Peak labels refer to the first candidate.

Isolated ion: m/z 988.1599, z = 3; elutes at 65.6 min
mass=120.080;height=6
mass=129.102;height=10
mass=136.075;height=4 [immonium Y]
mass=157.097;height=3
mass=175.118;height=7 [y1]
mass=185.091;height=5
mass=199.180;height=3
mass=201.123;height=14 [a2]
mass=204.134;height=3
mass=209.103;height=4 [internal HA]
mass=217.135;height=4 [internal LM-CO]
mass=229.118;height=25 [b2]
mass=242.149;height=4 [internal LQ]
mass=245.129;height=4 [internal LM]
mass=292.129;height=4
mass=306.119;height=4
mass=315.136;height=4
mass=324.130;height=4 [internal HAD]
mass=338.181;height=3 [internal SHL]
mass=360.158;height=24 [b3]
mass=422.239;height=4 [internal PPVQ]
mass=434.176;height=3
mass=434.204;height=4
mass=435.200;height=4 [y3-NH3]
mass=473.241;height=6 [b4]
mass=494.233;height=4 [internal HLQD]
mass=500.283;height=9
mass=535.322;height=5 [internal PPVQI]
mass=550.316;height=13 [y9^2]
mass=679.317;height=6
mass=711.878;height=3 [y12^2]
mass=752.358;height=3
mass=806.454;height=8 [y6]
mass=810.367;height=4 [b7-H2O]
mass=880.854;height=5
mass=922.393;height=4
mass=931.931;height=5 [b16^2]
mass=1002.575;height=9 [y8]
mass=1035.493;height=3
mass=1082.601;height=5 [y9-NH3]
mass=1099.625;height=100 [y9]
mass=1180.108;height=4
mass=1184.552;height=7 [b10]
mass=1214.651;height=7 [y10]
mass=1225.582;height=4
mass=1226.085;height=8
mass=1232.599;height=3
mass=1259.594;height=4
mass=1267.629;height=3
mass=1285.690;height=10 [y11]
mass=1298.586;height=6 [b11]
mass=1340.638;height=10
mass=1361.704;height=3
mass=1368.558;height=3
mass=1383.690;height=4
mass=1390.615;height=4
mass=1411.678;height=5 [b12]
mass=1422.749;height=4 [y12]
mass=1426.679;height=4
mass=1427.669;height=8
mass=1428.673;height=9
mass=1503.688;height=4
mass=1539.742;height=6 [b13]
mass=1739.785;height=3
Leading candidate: DLMLMSHLQDNIQHADPPVQILYNR via the M+1 peak
Certainty: 0.90
PTMs: none | Formula: C129H205N37O39S2 | Theoretical neutral mass: 2960.4637 Da | Explained intensity: 66% | Bonds covered: 13 of 24 | Residues whose order the peaks leave open: D1-L2, M5-D10, P18-V19, Q20-N24

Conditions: Sample origin: Homo sapiens. Recorded for this sample: clinical group: histologically normal; time: fetal; material: ovary; extract: basic reversed-phase peptide fractionation; method: basic reversed-phase fractionation, LTQ Orbitrap Elite; fraction: 01. Protease used: trypsin. Fragmentation technique: HCD.